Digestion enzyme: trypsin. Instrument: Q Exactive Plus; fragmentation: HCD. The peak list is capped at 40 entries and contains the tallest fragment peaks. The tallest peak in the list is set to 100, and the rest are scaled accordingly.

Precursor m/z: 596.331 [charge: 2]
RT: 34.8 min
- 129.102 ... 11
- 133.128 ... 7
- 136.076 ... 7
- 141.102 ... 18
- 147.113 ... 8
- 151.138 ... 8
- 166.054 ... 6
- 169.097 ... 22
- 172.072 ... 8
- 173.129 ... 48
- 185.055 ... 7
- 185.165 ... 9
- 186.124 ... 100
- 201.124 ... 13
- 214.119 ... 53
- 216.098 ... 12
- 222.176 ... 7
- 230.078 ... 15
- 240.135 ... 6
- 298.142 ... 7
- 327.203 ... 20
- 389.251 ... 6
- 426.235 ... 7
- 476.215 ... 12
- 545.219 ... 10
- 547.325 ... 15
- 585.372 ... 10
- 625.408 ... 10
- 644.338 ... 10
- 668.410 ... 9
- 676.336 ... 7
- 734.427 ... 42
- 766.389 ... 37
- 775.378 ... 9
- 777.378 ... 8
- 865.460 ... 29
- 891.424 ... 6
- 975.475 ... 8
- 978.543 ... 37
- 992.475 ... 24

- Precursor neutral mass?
  It is 1190.647 Da, since (m/z − 1.00728) × 2 gives that value.

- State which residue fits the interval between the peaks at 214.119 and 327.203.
  The distance between the peaks is 113.084, which fits the residue mass of leucine or isoleucine (L/I), 113.084.

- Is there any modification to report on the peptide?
  The answer is yes: a SILAC label on K11.

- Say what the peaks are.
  [(151.138, "y1"), (222.176, "y2"), (766.389, "y7"), (865.460, "y8"), (978.543, "y9"), (214.119, "b2"), (327.203, "b3"), (133.128, "y1-H2O"), (186.124, "a2"), (230.078, "internal DN")]

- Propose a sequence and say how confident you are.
  NVLVSEDNVAK(+4) - 99%

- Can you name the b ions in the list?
  b2 and b3.

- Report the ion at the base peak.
  mz=186.124; ion=a2; description=the first 2 residues (NV), charge 1+, minus CO